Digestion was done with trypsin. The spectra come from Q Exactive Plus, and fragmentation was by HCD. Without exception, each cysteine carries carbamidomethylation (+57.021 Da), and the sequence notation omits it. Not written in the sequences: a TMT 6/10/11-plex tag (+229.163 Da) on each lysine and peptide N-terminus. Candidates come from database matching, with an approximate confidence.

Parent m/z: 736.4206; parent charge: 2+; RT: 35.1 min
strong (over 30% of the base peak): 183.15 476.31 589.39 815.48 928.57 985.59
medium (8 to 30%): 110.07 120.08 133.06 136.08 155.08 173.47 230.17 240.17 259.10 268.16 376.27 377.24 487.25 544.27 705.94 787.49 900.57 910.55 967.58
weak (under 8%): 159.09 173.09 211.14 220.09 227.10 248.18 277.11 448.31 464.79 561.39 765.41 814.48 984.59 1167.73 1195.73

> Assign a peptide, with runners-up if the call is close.
FVLPELGPIGSN (confident)

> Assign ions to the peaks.
133.06 is y1; 220.09 is y2; 277.11 is y3; 487.25 is y5; 544.27 is y6; 377.24 is b1; 476.31 is b2; 589.39 is b3; 815.48 is b5; 928.57 is b6; 985.59 is b7; 1195.73 is b9; 259.10 is y3-H2O; 910.55 is b6-H2O; 967.58 is b7-H2O; 448.31 is a2; 561.39 is a3; 787.49 is a5; 900.57 is a6; 1167.73 is a9; 155.08 is int. GP; 183.15 is int. LP-CO; 211.14 is int. LP; 227.10 is int. PE; 268.16 is int. LGP; 120.08 is F immonium; 230.17 is cleaved tag

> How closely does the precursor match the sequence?
The computed m/z is 736.4215; the error is therefore -1.3 ppm.

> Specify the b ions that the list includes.
b1, b2, b3, b5, b6, b7 and b9.

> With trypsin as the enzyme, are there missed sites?
None were missed.